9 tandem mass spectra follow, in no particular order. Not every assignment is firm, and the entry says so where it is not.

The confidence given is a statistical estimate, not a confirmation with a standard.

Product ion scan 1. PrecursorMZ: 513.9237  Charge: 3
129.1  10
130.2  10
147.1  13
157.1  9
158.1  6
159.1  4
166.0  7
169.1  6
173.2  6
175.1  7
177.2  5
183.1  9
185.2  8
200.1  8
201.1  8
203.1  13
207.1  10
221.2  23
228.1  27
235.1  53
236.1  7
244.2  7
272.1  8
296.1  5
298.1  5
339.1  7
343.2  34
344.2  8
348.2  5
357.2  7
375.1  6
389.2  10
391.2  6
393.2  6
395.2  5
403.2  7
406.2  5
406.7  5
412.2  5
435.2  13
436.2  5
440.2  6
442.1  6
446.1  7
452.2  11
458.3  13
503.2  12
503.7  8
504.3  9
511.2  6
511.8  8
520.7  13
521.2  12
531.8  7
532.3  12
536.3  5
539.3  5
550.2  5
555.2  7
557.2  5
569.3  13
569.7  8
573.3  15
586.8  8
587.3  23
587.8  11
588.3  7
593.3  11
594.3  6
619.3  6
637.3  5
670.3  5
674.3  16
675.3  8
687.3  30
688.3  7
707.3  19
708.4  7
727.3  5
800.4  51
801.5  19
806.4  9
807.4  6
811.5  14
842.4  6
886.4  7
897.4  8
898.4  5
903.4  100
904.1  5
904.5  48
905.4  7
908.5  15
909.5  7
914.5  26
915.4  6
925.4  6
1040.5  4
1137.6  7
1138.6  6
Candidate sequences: {"SN[Deamidated]SIPHPVNGFGGGAK": "near certain, 99%"}
Peak identities:
- 129.1: y1-H2O
- 147.1: y1
- 175.1: a2
- 200.1: y2-H2O
- 201.1: y2-NH3
- 203.1: b2
- 272.1: b3-H2O
- 389.2: y5
- 403.2: b4
- 452.2: y10^2+
- 503.2: b10^2+
- 520.7: y11^2+
- 536.3: y6
- 569.3: y12^2+
- 593.3: y7
- 619.3: b6-H2O
- 637.3: b6
- 707.3: y8
- 708.4: y8 isotope
- 806.4: y9
- 903.4: y10
- 1040.5: y11
- 1137.6: y12
- 1138.6: y12 isotope

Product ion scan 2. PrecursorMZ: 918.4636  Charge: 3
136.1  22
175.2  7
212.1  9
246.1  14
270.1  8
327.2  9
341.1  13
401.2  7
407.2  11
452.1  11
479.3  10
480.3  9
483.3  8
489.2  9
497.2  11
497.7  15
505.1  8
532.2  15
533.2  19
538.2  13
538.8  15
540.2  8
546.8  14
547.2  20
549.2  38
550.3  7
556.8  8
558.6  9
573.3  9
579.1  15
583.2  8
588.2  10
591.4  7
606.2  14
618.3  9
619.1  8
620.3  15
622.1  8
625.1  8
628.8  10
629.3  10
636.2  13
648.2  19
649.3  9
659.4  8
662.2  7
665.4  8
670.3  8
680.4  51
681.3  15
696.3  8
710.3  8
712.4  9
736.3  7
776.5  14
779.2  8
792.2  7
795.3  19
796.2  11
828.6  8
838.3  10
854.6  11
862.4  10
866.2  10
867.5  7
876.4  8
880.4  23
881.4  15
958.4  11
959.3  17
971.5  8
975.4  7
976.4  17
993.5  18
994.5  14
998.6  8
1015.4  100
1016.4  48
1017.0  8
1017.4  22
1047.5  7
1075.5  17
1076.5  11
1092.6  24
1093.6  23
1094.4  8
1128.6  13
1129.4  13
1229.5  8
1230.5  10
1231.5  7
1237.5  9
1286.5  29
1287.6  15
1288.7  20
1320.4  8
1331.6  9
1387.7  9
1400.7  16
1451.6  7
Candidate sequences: {"SLAEEHTIILSTHILPEVSMTC[Carbamidomethyl]NR via the M+2 peak": "toss-up, 45%"}
Peak identities:
- 175.2: y1
- 341.1: y5^2+
- 401.2: b4
- 497.7: b9^2+
- 532.2: y4-H2O
- 533.2: y4-NH3
- 549.2: y14^3+
- 629.3: b17^3+
- 867.5: y7
- 1075.5: y9-H2O
- 1076.5: y9-H2O isotope

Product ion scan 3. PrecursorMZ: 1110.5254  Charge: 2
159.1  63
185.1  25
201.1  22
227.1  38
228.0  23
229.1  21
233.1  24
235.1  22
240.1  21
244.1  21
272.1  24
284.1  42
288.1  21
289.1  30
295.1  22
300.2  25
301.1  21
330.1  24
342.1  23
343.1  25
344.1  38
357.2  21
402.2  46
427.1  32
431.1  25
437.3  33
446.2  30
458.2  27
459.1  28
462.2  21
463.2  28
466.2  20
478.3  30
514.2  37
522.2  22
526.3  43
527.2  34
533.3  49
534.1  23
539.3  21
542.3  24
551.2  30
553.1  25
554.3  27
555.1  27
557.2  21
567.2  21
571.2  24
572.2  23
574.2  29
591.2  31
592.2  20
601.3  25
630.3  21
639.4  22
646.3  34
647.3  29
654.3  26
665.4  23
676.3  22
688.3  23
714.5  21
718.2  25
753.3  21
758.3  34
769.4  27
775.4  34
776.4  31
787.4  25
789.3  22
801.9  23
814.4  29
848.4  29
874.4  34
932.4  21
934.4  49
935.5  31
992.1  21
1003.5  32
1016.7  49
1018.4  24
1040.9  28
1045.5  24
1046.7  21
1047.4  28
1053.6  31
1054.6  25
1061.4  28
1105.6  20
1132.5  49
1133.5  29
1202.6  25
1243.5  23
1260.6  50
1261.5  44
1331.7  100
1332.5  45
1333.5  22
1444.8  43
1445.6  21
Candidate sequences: {"MAWSDGQLAQEEVELMLNR": "near certain, 99%"}
Peak identities:
- 159.1: immonium W
- 185.1: b2-H2O
- 272.1: y2-NH3
- 289.1: y2
- 402.2: y3
- 458.2: b4-H2O
- 533.3: y4
- 534.1: y4 isotope
- 591.2: b5
- 630.3: b6-H2O
- 646.3: y5
- 758.3: b7-H2O or y6-NH3
- 775.4: y6
- 874.4: y7
- 932.4: a9
- 1003.5: y8
- 1132.5: y9
- 1133.5: y9 isotope
- 1243.5: y10-NH3
- 1260.6: y10
- 1261.5: y10 isotope
- 1331.7: y11
- 1332.5: y11 isotope
- 1444.8: y12

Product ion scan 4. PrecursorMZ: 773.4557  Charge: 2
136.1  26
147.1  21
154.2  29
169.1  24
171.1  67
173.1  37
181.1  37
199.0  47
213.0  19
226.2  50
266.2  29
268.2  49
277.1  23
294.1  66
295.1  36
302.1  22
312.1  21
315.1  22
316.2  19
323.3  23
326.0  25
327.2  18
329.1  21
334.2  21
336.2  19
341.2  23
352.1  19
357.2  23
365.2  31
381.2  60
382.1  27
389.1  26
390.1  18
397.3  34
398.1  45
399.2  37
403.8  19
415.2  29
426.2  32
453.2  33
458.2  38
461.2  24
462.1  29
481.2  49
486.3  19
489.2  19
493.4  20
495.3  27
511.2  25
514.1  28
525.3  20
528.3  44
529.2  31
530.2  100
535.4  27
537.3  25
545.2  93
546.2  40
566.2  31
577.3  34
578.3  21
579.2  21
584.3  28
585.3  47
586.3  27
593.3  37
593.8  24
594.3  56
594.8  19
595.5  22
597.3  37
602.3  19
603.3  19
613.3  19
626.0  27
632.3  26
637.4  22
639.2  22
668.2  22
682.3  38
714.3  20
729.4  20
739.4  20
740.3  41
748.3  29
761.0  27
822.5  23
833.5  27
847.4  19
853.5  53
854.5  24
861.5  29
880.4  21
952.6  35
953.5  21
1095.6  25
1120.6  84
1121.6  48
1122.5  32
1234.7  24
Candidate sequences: {"PTLNPAVIFGYLLK": "near certain, 99%"}
Peak identities:
- 136.1: immonium Y
- 147.1: y1
- 171.1: a2
- 181.1: b2-H2O
- 199.0: b2
- 294.1: b3-H2O
- 312.1: b3
- 426.2: b4
- 495.3: a5
- 566.2: a6
- 577.3: b6-NH3
- 593.3: y5
- 594.3: b6
- 740.3: y6
- 853.5: y7
- 854.5: y7 isotope
- 952.6: y8
- 1120.6: y10
- 1121.6: y10 isotope
- 1234.7: y11

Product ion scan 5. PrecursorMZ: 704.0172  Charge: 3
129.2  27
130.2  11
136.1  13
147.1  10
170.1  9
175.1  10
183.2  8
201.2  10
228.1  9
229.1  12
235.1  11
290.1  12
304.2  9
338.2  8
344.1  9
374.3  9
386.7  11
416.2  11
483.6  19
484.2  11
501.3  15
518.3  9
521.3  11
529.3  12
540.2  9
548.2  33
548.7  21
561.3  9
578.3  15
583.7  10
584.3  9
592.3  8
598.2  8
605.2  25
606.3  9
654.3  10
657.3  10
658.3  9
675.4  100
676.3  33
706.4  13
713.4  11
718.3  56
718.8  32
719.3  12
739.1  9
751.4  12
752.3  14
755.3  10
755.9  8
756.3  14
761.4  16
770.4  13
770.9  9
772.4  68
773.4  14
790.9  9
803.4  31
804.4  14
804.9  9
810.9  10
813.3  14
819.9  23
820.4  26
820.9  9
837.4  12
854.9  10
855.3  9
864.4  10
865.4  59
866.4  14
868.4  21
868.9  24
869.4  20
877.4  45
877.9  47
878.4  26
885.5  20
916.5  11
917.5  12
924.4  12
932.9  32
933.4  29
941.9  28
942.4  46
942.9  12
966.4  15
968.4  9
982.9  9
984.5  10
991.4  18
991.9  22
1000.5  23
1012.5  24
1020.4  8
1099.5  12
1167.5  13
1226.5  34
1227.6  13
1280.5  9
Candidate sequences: {"GAVEDVELDEVLKPGFGGIK + a calcium ion in place of two protons (+37.947 Da) (site open)": "very likely, 90%"}
Peak identities:
- 129.2: b2 or y1-H2O
- 147.1: y1
- 228.1: b3
- 374.3: y4
- 521.3: y5
- 548.2: b10^2+
- 578.3: y6
- 654.3: b12^2+
- 675.4: y7
- 676.3: y7 isotope
- 718.3: b13^2+
- 770.4: y14^2+
- 803.4: y8
- 804.4: y8 isotope
- 813.3: b8
- 819.9: y15^2+
- 877.9: y16^2+
- 916.5: y9
- 942.4: y17^2+
- 966.4: b9
- 991.4: y18^2+

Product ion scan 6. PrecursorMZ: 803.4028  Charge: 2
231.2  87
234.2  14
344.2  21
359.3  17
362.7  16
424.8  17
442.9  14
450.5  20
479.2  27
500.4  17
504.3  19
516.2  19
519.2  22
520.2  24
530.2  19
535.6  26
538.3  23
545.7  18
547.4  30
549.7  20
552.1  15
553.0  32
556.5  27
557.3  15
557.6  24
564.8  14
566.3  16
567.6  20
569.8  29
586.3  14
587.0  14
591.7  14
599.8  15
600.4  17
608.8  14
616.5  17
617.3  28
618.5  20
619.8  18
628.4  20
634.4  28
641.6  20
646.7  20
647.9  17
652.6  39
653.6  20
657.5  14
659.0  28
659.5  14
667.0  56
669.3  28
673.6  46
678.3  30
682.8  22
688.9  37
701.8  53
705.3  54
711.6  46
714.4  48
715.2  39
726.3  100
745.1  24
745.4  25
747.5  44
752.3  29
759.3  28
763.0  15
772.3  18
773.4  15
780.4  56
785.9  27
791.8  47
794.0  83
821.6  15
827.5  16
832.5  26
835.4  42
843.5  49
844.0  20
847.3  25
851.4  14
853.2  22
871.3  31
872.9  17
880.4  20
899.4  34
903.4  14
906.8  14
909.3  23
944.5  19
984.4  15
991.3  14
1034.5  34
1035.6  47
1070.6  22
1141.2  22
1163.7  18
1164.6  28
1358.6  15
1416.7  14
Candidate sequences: {"TELVESN[Deamidated]SQLQQTK": "very likely, 95%"}
Peak identities:
- 231.2: b2
- 344.2: b3
- 504.3: y4
- 600.4: y5-NH3
- 617.3: y5
- 659.5: b6
- 688.9: y12^2+
- 745.4: y6
- 794.0: precursor-H2O^2+
- 832.5: y7
- 1034.5: y9
- 1163.7: y10
- 1358.6: b12

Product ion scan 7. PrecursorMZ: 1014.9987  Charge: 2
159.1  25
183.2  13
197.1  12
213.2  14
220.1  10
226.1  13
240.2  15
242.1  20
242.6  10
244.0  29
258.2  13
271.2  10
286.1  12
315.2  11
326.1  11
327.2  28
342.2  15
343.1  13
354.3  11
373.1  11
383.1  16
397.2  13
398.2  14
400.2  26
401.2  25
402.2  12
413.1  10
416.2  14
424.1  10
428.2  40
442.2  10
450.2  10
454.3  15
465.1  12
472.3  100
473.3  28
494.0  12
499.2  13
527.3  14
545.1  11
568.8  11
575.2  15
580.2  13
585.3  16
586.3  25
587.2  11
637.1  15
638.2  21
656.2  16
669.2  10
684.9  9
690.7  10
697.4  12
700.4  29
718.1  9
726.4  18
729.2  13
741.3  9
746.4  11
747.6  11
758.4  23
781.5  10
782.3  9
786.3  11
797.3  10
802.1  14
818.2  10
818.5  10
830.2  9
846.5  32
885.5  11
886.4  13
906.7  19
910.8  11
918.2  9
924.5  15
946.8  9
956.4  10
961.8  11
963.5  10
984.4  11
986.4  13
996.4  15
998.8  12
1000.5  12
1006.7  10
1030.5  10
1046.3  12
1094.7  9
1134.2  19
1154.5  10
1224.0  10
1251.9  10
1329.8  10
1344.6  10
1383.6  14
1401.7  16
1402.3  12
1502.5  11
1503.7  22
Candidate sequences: {"IAGWVTGSQEN[Deamidated]GQDLPVEK": "very likely, 95%"}
Peak identities:
- 159.1: immonium W
- 242.1: b3
- 258.2: y2-H2O
- 400.2: a4
- 428.2: b4
- 454.3: y4-H2O
- 472.3: y4
- 473.3: y4 isotope
- 499.2: a5
- 527.3: b5
- 585.3: y5
- 700.4: y6
- 885.5: y8
- 1000.5: y9
- 1344.6: y12
- 1383.6: y13-H2O
- 1401.7: y13

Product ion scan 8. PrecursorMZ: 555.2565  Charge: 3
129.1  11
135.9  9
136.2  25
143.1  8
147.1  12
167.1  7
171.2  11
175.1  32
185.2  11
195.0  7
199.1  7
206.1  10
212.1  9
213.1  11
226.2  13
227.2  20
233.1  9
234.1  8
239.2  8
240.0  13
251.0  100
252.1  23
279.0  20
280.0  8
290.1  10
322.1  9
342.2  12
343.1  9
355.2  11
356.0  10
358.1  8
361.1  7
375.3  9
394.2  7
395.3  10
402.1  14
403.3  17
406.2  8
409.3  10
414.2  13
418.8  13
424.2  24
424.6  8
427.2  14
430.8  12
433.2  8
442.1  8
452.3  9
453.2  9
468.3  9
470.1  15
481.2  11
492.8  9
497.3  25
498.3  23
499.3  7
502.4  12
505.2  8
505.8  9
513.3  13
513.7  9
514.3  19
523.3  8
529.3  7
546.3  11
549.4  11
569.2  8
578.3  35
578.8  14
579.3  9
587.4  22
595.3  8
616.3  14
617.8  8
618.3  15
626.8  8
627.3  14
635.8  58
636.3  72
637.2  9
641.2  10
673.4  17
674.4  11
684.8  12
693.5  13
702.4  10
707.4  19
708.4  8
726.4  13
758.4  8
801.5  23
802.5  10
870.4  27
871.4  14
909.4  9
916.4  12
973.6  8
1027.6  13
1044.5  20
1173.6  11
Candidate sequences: {"DYDPEQN[Deamidated]KGNVLDR": "very likely, 85%", "DYDPEQNKGN[Deamidated]VLDR": "long shot, 10%"}
Peak identities (first sequence):
- 136.2: immonium Y
- 175.1: y1
- 251.0: a2
- 279.0: b2
- 290.1: y2
- 394.2: b3
- 403.3: y3
- 502.4: y4
- 523.3: y9^2+
- 549.4: precursor-H2O^3+
- 578.3: y10-H2O^2+
- 587.4: y10^2+
- 616.3: y5
- 626.8: y11-H2O^2+
- 635.8: y11^2+
- 673.4: y6
- 693.5: y12^2+
- 801.5: y7
- 802.5: y7 isotope
- 916.4: y8
- 1044.5: y9
- 1173.6: y10

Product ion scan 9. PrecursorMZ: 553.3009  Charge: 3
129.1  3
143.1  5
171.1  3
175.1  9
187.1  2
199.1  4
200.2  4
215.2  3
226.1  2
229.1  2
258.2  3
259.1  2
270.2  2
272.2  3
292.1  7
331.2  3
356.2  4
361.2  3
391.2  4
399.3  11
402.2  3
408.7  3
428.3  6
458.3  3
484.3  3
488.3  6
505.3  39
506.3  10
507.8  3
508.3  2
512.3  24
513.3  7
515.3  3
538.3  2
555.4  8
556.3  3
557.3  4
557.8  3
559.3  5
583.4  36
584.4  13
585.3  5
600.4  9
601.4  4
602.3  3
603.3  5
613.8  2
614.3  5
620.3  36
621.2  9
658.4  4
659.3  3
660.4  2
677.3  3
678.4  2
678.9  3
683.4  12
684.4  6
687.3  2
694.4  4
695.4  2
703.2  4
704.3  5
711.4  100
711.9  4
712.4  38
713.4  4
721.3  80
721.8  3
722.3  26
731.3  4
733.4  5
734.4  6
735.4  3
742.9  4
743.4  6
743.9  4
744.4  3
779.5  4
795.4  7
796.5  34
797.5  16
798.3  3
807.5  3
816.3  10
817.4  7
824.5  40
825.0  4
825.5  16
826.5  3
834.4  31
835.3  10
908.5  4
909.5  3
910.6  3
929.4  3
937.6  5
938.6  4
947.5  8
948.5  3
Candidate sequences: {"RLEIAQILTN[Deamidated]NSER": "very likely, 90%", "RLEIAQILTNN[Deamidated]SER": "long shot, 5%"}
Peak identities (first sequence):
- 129.1: a1
- 175.1: y1
- 270.2: b2
- 391.2: y3
- 399.3: b3
- 505.3: y4
- 506.3: y4 isotope
- 512.3: b4
- 513.3: b4 isotope
- 538.3: y9^2+
- 583.4: b5
- 584.4: b5 isotope
- 620.3: y5
- 621.2: y5 isotope
- 683.4: a6
- 711.4: b6
- 721.3: y6
- 824.5: b7
- 834.4: y7
- 835.3: y7 isotope
- 937.6: b8
- 947.5: y8
- 948.5: y8 isotope

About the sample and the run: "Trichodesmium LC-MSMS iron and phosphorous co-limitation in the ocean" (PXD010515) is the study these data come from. Sample origin: Trichodesmium erythraeum IMS101. Proteins extracted, embedded in polyacrylamide tube gel, reduced, alkylated, trypsin digested, peptides extracted; label-free LC-MS/MS on Orbitrap Fusion. Experimental condition: strain: IMS101. The digest was prepared with trypsin. Instrument of acquisition: Orbitrap Fusion. Low-resolution MS/MS; allow 0.5 m/z on fragment masses.